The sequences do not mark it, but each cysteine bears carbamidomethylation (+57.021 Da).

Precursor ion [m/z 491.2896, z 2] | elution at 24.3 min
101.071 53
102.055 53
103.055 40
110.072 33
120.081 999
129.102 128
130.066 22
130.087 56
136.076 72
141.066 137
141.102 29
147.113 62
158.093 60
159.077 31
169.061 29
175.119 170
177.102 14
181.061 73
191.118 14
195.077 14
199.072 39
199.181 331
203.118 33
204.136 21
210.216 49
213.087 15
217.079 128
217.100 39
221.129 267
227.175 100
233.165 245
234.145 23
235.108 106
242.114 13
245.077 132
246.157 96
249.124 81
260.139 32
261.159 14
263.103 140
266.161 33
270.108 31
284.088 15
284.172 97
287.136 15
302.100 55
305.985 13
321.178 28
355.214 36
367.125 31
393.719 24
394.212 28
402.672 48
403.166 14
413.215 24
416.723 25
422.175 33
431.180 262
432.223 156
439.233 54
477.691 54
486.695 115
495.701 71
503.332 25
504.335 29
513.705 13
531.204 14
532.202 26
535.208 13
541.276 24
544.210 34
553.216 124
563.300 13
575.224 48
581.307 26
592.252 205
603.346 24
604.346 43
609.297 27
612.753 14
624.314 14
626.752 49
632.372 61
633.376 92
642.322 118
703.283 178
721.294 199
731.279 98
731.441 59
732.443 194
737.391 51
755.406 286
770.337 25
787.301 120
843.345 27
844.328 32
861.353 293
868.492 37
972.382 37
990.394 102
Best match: LILTQEHK
Confidence in the match: 0.99
Elemental formula: C44H76N12O13; Monoisotopic mass: 980.5655 Da; Matched intensity: 19%; Backbone bonds with an ion: 7 of 7; From protein: N-carbamoyl-L-amino acid hydrolase (CD630_20270, Q187Z4); Protein positions: 26-33; Neutral mass: 980.565 Da; Order taken from the database: none
Fragment assignments: 199.18 a2, 755.41 y6, 129.10 y1-H2O, 642.32 y5, 227.18 b2, 284.17 y2, 147.11 y1, 130.09 y1-NH3, 101.07 immonium Q, 102.06 immonium E, 737.39 y6-H2O, 868.49 y7, 266.16 y2-H2O, 110.07 immonium H, 541.28 y4, 413.22 y3, 624.31 y5-H2O

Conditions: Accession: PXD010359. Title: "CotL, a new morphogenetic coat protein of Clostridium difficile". Species of origin: Clostridioides difficile 630. Spore protein pellets in 8 M urea/100 mM NH4HCO3, sonicated, reduced (TCEP), alkylated (iodoacetamide), digested with Lys-C then trypsin, C18 desalted; nLC-1000 coupled to Q Exactive HF, DDA. Conditions of this sample: strain: 630; material: spores; extract: total spore proteins, urea 8 M. The protease used was trypsin. Spectra were acquired by HCD fragmentation; the instrument was Q Exactive HF.